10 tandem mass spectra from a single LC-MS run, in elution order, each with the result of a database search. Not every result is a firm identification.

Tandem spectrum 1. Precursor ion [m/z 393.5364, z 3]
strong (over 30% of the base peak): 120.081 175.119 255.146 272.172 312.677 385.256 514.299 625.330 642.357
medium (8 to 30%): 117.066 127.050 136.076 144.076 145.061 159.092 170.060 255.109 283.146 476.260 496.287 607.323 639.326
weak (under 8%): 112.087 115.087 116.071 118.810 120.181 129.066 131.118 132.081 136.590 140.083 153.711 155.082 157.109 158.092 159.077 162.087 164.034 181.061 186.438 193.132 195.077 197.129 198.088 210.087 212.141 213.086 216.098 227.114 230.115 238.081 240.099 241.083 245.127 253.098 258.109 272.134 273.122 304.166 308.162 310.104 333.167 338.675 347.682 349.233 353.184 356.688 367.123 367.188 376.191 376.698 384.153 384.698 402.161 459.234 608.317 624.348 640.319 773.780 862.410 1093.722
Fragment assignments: none made
Best hit: none found

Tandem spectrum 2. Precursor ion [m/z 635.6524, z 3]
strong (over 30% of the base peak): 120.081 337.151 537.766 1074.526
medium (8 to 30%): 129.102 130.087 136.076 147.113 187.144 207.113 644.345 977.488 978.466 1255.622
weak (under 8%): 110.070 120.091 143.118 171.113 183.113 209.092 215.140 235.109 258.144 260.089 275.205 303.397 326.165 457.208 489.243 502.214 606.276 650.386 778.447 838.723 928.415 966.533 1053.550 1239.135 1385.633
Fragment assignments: none made
Best hit: no peptide assigned

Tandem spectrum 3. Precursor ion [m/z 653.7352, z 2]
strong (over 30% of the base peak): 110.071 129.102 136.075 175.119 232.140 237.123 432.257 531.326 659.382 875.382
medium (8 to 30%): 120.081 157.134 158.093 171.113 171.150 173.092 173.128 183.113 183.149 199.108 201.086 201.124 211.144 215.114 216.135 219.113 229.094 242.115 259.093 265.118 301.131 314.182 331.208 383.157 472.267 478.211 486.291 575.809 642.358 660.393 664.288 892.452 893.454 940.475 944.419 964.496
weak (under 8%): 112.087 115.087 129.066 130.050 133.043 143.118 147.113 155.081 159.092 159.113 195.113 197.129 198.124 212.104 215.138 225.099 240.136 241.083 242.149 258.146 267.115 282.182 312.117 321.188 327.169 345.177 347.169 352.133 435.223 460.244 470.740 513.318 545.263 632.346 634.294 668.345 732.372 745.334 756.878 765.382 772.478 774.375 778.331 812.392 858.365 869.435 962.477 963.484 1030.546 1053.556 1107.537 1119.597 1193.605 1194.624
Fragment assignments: none made
Best hit: unknown

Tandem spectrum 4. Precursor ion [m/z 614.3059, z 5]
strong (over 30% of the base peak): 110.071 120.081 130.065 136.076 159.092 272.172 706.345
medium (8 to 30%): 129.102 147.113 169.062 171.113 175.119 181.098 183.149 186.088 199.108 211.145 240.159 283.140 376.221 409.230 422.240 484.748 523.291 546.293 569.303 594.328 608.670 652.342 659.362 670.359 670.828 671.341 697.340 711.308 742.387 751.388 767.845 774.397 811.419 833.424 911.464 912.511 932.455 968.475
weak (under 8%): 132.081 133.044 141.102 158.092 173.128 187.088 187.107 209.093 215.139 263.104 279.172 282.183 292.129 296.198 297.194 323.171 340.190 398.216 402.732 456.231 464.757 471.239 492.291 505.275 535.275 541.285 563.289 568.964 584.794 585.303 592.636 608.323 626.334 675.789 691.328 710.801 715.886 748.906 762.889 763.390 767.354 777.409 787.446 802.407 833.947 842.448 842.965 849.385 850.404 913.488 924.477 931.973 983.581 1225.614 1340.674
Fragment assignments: none made
Best hit: unidentified

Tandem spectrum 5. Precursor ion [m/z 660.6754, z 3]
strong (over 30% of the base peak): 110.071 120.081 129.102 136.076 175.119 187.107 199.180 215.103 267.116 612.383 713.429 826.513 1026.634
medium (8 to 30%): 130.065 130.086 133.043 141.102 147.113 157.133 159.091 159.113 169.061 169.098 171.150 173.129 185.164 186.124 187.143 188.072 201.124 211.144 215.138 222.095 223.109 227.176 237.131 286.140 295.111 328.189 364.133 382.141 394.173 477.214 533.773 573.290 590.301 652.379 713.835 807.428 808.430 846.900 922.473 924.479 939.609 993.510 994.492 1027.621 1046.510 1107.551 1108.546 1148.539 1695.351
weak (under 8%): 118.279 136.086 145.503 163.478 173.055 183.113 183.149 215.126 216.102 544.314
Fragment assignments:
  147.113 y1 +K
  807.428 y7
  922.473 y8 +D
  993.510 y9 +A
  1107.551 y10 +N
  713.835 y13^2+ +GDF
  215.103 b2 +DV
  328.189 b3 +I
  129.102 y1-H2O
  130.086 y1-NH3
  924.479 y17-NH3^2+
  187.107 a2
  286.140 LGD internal
  120.081 F immonium
  133.043 C(cam) immonium
  1108.546 y10 iso1
Best hit: DVILLGDFNADC[Carbamidomethyl]ASLTKK
Estimated confidence: 0.90
Mods: carbamidomethylation on C12; Monoisotopic mass: 1979.0034 Da

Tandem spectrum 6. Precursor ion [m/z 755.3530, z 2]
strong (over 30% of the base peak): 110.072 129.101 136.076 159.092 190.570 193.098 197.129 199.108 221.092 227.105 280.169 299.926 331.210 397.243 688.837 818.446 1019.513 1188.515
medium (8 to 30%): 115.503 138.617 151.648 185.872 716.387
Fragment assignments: none made
Best hit: unknown

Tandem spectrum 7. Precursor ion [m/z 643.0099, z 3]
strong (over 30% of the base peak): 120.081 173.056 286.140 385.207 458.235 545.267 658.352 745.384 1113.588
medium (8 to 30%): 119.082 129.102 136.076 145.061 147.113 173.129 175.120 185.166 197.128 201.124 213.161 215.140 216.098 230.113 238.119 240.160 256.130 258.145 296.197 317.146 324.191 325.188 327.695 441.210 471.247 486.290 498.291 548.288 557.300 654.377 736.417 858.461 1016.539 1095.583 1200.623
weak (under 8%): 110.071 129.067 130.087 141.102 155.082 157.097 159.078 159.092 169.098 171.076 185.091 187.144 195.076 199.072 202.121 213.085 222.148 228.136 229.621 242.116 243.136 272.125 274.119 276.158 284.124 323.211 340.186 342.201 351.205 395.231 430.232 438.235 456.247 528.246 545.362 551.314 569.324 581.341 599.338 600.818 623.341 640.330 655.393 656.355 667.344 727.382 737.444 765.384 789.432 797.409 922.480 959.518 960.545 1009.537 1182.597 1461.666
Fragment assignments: none made
Best hit: unknown

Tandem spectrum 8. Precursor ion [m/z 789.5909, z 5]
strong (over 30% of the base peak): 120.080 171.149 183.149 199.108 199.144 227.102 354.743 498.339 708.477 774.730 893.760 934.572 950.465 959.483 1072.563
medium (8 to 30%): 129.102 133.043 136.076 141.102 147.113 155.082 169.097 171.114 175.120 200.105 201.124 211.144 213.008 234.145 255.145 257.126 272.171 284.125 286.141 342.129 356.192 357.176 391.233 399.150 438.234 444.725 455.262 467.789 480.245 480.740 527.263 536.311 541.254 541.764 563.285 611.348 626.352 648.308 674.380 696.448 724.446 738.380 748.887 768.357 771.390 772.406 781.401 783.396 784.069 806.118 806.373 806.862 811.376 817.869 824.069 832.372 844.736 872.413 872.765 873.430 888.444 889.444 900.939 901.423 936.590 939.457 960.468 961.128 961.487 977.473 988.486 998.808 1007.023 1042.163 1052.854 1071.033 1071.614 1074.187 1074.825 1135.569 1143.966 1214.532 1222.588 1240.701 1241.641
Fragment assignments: none made
Best hit: no peptide assigned

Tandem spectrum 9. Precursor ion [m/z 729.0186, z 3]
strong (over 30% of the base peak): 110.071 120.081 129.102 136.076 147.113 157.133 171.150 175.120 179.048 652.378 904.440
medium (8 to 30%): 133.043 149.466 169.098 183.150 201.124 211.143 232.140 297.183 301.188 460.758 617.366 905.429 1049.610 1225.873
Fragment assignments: none made
Best hit: unassigned

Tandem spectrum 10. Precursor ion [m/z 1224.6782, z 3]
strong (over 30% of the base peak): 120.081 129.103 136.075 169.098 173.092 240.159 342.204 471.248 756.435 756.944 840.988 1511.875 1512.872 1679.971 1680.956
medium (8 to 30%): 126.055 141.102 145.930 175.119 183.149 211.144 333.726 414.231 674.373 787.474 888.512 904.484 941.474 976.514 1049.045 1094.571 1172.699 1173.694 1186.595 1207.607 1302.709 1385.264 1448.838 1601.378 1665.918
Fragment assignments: none made
Best hit: unassigned

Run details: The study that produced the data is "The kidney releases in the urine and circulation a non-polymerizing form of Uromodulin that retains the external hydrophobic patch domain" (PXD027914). Species: Homo sapiens. Sample details: material: urine; method: Orbitrap Exploris 480, FAIMS 3 compensation voltages, 180 min gradient. Digestion enzyme: trypsin. The spectra were recorded with HCD fragmentation.